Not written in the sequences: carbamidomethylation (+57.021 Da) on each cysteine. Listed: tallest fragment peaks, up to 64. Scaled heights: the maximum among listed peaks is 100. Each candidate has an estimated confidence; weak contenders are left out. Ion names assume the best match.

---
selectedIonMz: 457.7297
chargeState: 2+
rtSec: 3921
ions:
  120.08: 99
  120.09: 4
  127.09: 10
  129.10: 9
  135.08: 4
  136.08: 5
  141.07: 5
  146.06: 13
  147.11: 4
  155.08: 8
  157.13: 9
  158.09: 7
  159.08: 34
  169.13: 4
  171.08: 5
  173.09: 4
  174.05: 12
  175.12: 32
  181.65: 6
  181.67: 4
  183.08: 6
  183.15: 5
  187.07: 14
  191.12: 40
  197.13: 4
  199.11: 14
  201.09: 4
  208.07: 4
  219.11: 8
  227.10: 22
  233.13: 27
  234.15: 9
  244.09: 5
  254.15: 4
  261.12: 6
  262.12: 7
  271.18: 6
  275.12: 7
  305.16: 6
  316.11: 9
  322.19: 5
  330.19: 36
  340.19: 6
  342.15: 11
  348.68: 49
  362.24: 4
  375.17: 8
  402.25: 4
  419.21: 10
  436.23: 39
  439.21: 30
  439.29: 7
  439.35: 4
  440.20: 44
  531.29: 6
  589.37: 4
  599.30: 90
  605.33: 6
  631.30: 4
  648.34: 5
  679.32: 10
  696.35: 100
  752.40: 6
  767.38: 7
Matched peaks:
175.12  y1+ +R
322.19  y2+ +F
436.23  y3+ +N
599.30  y4+ +Y
696.35  y5+ +P
348.68  y5++
767.38  y6+ +A
219.11  b2+ +FA
158.09  y1-NH3+
305.16  y2-NH3+
419.21  y3-NH3+
679.32  y5-NH3+
191.12  a2+
233.13  int. PY-CO
261.12  int. PY
262.12  int. NF
375.17  int. PYN
120.08  immonium F
136.08  immonium Y
Candidates, best first: {"FAPYNFR": 0.99}
Formula: C45H59N11O10
Calculated mass: 913.4446 Da
Precursor mass error: +0.2 ppm
Bond coverage: 6 of 6
Species: Mycobacterium tuberculosis
Observed mass: 913.445 Da

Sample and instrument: Species: Mycobacterium tuberculosis H37Rv. Digestion protease: trypsin. Source instrument: Orbitrap Eclipse.